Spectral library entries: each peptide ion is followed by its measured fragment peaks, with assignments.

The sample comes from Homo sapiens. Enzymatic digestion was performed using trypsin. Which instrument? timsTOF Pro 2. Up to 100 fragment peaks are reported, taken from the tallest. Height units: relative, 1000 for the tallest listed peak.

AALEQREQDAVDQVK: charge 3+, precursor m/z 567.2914
258.143, 34
316.131, 25
343.158, 30 (int(VDQ))
358.218, 21
380.202, 21
383.515, 21
399.501, 18
423.208, 32
443.228, 19
471.260, 23 (y4-H2O)
489.264, 50 (y4)
508.594, 20
509.261, 19
517.270, 29
519.262, 27
520.270, 50
527.236, 21
535.746, 23
543.193, 23
543.628, 24
562.262, 27
576.295, 24
588.334, 82 (y5)
593.259, 36
594.305, 22 (y10^2)
594.806, 84
617.804, 24
626.812, 30
629.315, 27
633.324, 21
646.307, 93
649.279, 34
655.276, 31
658.083, 26
658.338, 238 (y11^2)
661.145, 26
671.308, 46
680.331, 39
684.819, 21
695.327, 38
699.277, 23
711.317, 20
713.844, 72 (y12-H2O^2)
716.261, 20
728.332, 30
743.366, 21
745.344, 22
746.007, 43
749.396, 20
759.396, 53
770.392, 60 (y13-H2O^2)
774.395, 76 (y7)
778.393, 29
781.424, 40
784.573, 19
786.335, 123
793.913, 54
803.403, 41
807.408, 19
814.911, 24 (y14^2)
815.418, 86
821.328, 28
839.337, 23
857.362, 34
861.864, 24
890.444, 62
899.451, 57
906.464, 461
912.460, 25
928.430, 36
942.400, 27
954.437, 18
956.498, 31
970.444, 46
970.506, 55
983.551, 20
1017.474, 34
1018.492, 61
1027.367, 25
1034.521, 24
1069.570, 26
1071.477, 20
1073.613, 18
1087.550, 19
1116.628, 65
1152.505, 35
1167.537, 48
1202.594, 79
1298.597, 63
1300.582, 35
1312.620, 47
1316.678, 460
1322.594, 32
1427.679, 140 (y12-NH3)
1444.689, 782 (y12)
1539.816, 73
1540.768, 79 (y13-NH3)
1557.774, 1000 (y13)
1595.617, 40
1627.811, 91
How sure: confident